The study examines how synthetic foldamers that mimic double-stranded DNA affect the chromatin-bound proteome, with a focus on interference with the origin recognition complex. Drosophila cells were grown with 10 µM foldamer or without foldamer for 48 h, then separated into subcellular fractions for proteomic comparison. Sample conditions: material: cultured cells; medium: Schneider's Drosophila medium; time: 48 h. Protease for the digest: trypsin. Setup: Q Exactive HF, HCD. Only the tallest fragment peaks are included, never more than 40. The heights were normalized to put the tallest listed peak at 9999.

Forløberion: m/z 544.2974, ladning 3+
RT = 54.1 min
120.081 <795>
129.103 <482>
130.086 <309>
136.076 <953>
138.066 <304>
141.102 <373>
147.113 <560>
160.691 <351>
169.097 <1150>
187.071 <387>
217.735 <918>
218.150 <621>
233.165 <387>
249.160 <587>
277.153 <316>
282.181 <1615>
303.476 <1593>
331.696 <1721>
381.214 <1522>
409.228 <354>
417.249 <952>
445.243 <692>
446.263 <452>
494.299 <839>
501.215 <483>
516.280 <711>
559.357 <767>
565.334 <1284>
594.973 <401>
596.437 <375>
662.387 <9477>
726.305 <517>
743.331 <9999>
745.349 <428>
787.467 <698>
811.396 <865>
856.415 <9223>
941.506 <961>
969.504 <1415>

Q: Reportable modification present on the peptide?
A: Nope.

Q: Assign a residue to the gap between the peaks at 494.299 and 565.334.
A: The gap equals 71.035 and corresponds to alanine (A), which has a residue mass of 71.037.

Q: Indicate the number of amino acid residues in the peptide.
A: Residues: 14.

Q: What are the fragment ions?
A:
- y1-H2O, 129.103
- y1-NH3, 130.086
- immonium Y, 136.076
- PA-CO internal, 141.102
- y1, 147.113
- PA internal, 169.097
- y2, 218.150
- LY-CO internal, 249.160
- LY internal, 277.153
- IPA internal, 282.181
- y6++, 331.696
- y3, 381.214
- PALY internal, 445.243
- y4, 494.299
- PALYA internal, 516.280
- y5, 565.334
- y6, 662.387
- b6-NH3, 726.305
- b6, 743.331
- b7, 856.415
- a8, 941.506
- b8, 969.504

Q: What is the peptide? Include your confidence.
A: NDRELDLIPALYAK
Confidence in the match: very strong